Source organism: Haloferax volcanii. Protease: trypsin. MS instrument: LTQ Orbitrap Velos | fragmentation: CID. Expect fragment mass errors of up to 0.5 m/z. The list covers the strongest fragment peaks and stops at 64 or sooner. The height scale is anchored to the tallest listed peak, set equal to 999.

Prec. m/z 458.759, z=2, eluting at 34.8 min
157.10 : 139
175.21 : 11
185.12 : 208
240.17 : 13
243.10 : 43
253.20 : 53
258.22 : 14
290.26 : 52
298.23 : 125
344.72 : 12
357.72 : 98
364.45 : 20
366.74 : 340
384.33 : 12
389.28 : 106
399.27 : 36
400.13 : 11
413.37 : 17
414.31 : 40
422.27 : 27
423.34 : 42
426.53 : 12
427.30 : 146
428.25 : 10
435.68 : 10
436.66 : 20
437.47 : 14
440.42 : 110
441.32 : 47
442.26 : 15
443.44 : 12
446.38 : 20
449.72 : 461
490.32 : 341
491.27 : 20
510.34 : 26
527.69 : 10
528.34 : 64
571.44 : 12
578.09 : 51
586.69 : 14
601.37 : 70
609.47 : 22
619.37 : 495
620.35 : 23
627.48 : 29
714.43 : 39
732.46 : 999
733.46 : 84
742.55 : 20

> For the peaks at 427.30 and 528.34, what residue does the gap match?
Observed difference: 101.04. Matching residue: threonine (T). Residue mass: 101.05.

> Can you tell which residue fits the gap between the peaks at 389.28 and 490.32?
The two peaks differ by 101.04; this matches threonine (T), residue mass 101.05.

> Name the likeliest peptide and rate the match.
  ALLETVDR, 99%

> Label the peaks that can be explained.
y1 +R (175.21); y2 +D (290.26); y3 +V (389.28); y4 +T (490.32); y5 +E (619.37); y6 +L (732.46); y6^2 (366.74); y7^2 +L (423.34); b2 +AL (185.12); b3 +L (298.23); b4 +E (427.30); b5 +T (528.34); b6 +V (627.48); b7 +D (742.55); y5-H2O (601.37); y6-H2O^2 (357.72); y7-H2O^2 (414.31); b5-H2O (510.34); b6-H2O (609.47); a4 (399.27); a2 or y1-H2O (157.10); precursor-H2O^2 (449.72); b4 13C (428.25); y4 13C (491.27); y5 13C (620.35); y6 13C (733.46)

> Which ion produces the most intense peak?
The annotation at m/z 732.46 is y6, which stands for the last 6 residues (LETVDR), charge 1+.

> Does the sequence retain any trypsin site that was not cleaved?
There are none.

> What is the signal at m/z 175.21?
m/z 175.21 is identified as y1, representing the last residue (R), charge 1+.

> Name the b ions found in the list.
b2, b3, b4, b5, b6 and b7.